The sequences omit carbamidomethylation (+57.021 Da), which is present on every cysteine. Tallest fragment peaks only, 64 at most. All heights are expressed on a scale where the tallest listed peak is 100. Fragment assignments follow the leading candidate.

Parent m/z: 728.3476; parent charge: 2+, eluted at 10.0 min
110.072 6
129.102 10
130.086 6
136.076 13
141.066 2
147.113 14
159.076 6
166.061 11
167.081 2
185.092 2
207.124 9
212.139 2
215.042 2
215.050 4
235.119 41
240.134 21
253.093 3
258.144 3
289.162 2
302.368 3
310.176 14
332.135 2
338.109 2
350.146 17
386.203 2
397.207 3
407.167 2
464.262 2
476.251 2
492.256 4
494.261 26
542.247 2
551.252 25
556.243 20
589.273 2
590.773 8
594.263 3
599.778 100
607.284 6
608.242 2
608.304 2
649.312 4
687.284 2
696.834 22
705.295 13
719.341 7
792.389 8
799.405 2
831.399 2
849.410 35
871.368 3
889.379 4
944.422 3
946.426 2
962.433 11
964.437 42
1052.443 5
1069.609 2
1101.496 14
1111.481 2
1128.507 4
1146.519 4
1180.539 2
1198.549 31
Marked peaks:
147.113 y1
310.176 y2
397.207 y3
494.261 y4
608.304 y5
792.389 y7
849.410 y8
964.437 y9
1101.496 y10
551.252 y10++
1198.549 y11
599.778 y11++
649.312 y12++
159.076 b2
258.144 b3
492.256 b5
607.284 b6
962.433 b10
1146.519 b12
129.102 y1-H2O
130.086 y1-NH3
476.251 y4-H2O
831.399 y8-H2O
946.426 y9-H2O
542.247 y10-H2O++
1180.539 y11-H2O
590.773 y11-H2O++
141.066 b2-H2O
240.134 b3-H2O
589.273 b6-H2O
944.422 b10-H2O
1128.507 b12-H2O
464.262 a5
719.341 prec-H2O++
167.081 int. PS-H2O
185.092 int. PS
207.124 int. PH-CO
235.119 int. PH
253.093 int. HD
350.146 int. PHD
407.167 int. PHDG
110.072 immonium H
136.076 immonium Y
Candidates, best first:
1. GTVPHDGPSNPSYK - 99%
PTMs: none
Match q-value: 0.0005
Source protein: Cytochrome d ubiquinol oxidase subunit II (cydB, A0AAN5PHH7)
Location: 234-247
Species: Legionella pneumophila
Observed mass: 1454.681 Da
Stretches of unproven order: G1-T2, P8-S9

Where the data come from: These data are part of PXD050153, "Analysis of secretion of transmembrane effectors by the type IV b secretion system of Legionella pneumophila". The origin of the sample is Legionella pneumophila. For digestion, trypsin was used. The instrument was Q Exactive, and the fragmentation method was HCD.